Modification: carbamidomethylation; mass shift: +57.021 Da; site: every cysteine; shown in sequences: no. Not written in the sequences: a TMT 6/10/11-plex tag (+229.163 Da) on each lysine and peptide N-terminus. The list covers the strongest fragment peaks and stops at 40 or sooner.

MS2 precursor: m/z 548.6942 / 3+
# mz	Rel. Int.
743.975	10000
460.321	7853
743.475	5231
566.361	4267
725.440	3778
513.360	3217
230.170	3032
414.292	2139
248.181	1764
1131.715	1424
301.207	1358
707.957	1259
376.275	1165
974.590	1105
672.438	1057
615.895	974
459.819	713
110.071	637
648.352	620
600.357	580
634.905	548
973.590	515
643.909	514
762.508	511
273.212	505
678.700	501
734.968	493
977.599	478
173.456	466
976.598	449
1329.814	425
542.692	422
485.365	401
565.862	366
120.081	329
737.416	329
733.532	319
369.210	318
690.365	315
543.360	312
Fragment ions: 376.275 [y1 +K]; 733.532 [y2 +K]; 460.321 [y4++ +SV]; 1131.715 [y6 +PD]; 566.361 [y6++]; 615.895 [y7++ +V]; 672.438 [y8++ +L]; 301.207 [b1 +A]; 414.292 [b2 +L]; 513.360 [b3 +V]; 725.440 [b5 +PD]; 634.905 [b8++ +SVK]; 273.212 [a1]; 485.365 [a3]; 542.692 [precursor-H2O+++]; 230.170 [whole tag]
Interpretation: ALVPDSVKK, probability 0.99
Mods: only the fixed ones | Formula: C67[13C]12H137N14[15N]3O19 | Calculated mass: 1643.0590 Da | Error: +1.1 ppm | Explained intensity: 53% | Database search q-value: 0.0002 | Taxon: Homo sapiens | Observed mass: 1643.061 Da | Order taken from the database: P4-D5, S6-V7

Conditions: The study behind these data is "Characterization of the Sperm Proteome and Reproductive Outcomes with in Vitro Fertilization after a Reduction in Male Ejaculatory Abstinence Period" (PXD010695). Species of origin: Homo sapiens. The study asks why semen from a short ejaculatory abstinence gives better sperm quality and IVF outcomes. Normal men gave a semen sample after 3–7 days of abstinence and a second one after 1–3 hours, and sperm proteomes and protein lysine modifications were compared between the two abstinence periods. Sample details: material: sperm from semen; clinical group: normal. Protein digestion was performed with trypsin. Precursors were fragmented using HCD; instrument: Orbitrap Fusion.